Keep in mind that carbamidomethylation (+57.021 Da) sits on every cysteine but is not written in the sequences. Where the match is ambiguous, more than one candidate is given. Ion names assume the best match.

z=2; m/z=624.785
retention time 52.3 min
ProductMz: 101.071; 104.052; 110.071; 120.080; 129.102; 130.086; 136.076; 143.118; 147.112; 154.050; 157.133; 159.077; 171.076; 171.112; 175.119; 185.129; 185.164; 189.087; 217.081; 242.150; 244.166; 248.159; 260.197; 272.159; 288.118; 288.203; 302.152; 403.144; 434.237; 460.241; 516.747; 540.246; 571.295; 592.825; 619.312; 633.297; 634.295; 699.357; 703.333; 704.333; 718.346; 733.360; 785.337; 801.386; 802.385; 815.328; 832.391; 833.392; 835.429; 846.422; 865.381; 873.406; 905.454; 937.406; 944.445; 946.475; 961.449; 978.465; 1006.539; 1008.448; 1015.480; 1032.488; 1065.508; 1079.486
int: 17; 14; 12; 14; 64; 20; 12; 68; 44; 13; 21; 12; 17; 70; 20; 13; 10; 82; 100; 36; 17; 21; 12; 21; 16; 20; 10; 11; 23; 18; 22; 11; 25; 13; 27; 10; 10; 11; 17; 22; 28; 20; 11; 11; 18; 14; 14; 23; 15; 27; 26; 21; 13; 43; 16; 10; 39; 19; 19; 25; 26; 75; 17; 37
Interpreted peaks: 147.112 -> y1 +K, 248.159 -> y2 +T, 434.237 -> y3 +W, 571.295 -> y4 +H, 699.357 -> y5 +Q, 846.422 -> y6 +F, 961.449 -> y7 +D, 1032.488 -> y8 +A, 516.747 -> y8^2, 217.081 -> b2 +SE, 288.118 -> b3 +A, 403.144 -> b4 +D, 815.328 -> b7 +FQH, 129.102 -> y1-18, 130.086 -> y1-17, 189.087 -> a2, 101.071 -> imm. Q, 110.071 -> imm. H, 120.080 -> imm. F
Proposed sequence: SEADFQHWTK, 99%
Cleavages seen: 8 of 9; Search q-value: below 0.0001; Protein match: ABM domain-containing protein (RL3691, Q1MCZ9); Protein's organism: Rhizobium johnstonii; Stretches of unproven order: S1-E2
Further peaks fit a co-eluting peptide: VAMIQAGSGAADR, 2+, precursor 623.81. Ions: 171.112 -> b2, 175.119 -> y1, 302.152 -> b3, 633.297 -> y7, 704.333 -> y8, 832.391 -> y9

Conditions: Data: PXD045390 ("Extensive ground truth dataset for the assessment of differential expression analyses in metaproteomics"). The proteins had been digested by trypsin. Instrument = Orbitrap Exploris 480; fragmentation = HCD.